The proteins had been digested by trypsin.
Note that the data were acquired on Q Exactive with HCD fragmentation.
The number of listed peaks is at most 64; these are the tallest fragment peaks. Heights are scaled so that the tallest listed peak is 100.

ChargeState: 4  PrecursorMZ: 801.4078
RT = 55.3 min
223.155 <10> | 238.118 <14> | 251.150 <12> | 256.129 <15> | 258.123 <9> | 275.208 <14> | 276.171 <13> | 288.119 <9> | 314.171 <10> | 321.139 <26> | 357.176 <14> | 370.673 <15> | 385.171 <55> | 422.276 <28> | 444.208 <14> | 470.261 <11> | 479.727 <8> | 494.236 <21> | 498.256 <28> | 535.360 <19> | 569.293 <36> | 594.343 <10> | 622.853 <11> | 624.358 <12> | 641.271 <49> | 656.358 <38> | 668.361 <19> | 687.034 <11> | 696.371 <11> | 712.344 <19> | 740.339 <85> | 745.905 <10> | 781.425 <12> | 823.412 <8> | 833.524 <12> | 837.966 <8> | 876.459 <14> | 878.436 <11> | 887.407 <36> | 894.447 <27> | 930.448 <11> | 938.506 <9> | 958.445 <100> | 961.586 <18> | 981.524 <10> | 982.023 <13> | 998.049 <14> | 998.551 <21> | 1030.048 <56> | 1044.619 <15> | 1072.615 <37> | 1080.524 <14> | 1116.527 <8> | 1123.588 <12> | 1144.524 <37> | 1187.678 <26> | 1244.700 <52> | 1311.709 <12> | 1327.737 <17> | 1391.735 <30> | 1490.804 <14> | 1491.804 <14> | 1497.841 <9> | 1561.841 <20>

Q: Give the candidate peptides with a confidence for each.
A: HLGADM(ox)VFAWPSAEIAVM(ox)GPEGAANIIFKK
Reliability: 0.99
Other candidates: nothing close

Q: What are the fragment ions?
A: 958.445 (b9) | 740.339 (b7) | 1030.048 (y20^2) | 385.171 (internal PSAE) | 1244.700 (y12) | 641.271 (b6) | 1144.524 (b10) | 1072.615 (y10-H2O) | 569.293 (internal PSAEIA) | 887.407 (b8) | 1391.735 (y13) | 422.276 (y3) | 498.256 (internal PSAEI) | 894.447 (b9-CH4SO) | 1187.678 (y11) | 321.139 (b6^2) | 494.236 (b5) | 998.551 (y20-CH4SO^2 iso1) | 1561.841 (y15) | 535.360 (y4) | 712.344 (a7) | 961.586 (y9) | 1327.737 (y13-CH4SO) | 370.673 (b7^2) | 256.129 (internal PSA) | 357.176 (internal LGAD) | 444.208 (b8^2) | 998.049 (y20-CH4SO^2) | 238.118 (internal PSA-H2O) | 1491.804 (y14 iso1) | 1490.804 (y14) | 275.208 (y2) | 1080.524 (b10-CH4SO) | 982.023 (y19^2 iso1) | 276.171 (internal FK) | 251.150 (b2) | 833.524 (y7) | 781.425 (y15^2) | 930.448 (a9) | 687.034 (y20^3) | 696.371 (y13^2) | 622.853 (y12^2) | 594.343 (y11^2) | 223.155 (a2) | 745.905 (y14^2) | 314.171 (internal AEI) | 981.524 (y19^2) | 1497.841 (y15-CH4SO) | 288.119 (internal SAE) | 258.123 (internal AW) | 479.727 (b9^2) | 1116.527 (a10) | 837.966 (y16^2) | 823.412 (b8-CH4SO)

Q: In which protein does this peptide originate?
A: Carboxyl transferase (Cthe_0699, A3DDA5, Acetivibrio thermocellus), residues 415 to 444.